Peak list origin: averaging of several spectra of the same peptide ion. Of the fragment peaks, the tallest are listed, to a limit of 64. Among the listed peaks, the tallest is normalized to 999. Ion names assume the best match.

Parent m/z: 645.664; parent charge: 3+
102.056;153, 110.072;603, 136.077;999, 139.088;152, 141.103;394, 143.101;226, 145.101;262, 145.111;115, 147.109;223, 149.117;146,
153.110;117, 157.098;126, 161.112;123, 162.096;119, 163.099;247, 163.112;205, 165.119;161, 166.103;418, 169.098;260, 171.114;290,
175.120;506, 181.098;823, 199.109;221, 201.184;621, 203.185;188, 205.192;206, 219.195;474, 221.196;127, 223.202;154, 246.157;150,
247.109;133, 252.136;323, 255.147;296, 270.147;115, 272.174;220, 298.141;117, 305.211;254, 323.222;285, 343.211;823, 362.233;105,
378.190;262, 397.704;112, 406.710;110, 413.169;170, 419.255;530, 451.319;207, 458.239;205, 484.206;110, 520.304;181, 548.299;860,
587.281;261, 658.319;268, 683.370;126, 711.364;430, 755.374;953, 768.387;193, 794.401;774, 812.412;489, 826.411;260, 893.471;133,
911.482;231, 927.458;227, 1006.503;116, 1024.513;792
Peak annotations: imm(E) = 102.056, imm(Y) = 136.077, internal AP-CO = 141.103, internal AP = 169.098, internal PT-CO = 171.114, y1 = 175.120, internal PT-H2O = 181.098, internal PT = 199.109, internal PTA-H2O = 252.136, y2-NH3 = 255.147, internal PTA = 270.147, y2 = 272.174, internal PAE = 298.141, tag ion = 305.211, y3 = 343.211, y7 2+ = 378.190, internal PAED = 413.169, b1 = 419.255, y4 = 458.239, internal PAEDA = 484.206, a2 = 520.304, b2 = 548.299, y5 = 587.281, y6 = 658.319, a3 = 683.370, b3 = 711.364, y7 = 755.374, b4-H2O = 794.401, b4 = 812.412, y8 = 826.411, b5-H2O = 893.471, b5 = 911.482, y9 = 927.458, y10-H2O = 1006.503, y10 = 1024.513
ID: (itraq8)-NEYTVPTAPAEDAPR 99%
Modifications: an iTRAQ 8-plex tag on the N-terminus
Explained intensity: 68%
Bonds covered: 14 of 14
Source protein: Biosynthetic arginine decarboxylase (speA, P21170)
Protein positions: 382-396
Order not shown by the fragments: none

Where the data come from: Sample source (organism): Escherichia coli. Fragmentation = HCD.